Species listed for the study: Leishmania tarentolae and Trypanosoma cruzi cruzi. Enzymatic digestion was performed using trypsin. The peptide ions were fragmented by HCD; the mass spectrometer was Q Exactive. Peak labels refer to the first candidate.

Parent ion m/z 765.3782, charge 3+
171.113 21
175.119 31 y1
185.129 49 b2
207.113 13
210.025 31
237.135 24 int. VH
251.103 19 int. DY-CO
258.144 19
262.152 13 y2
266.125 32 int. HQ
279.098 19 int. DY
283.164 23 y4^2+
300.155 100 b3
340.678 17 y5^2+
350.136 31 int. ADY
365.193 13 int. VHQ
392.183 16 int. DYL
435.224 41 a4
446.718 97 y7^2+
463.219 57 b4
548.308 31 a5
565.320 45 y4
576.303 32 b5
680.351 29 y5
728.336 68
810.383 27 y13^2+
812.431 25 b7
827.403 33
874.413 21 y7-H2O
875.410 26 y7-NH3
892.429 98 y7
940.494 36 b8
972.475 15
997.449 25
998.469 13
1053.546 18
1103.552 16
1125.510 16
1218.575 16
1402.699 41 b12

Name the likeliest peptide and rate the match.
LADYLVHQLSFDPDDFRSR, probability 99%

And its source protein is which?
Uncharacterized protein (LtaPh_1405900, A0A640KBM2, Leishmania tarentolae), residues 294 to 312.

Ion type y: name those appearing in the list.
y1, y2, y4, y5, y7 and y13.

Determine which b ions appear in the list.
b2, b3, b4, b5, b7, b8 and b12.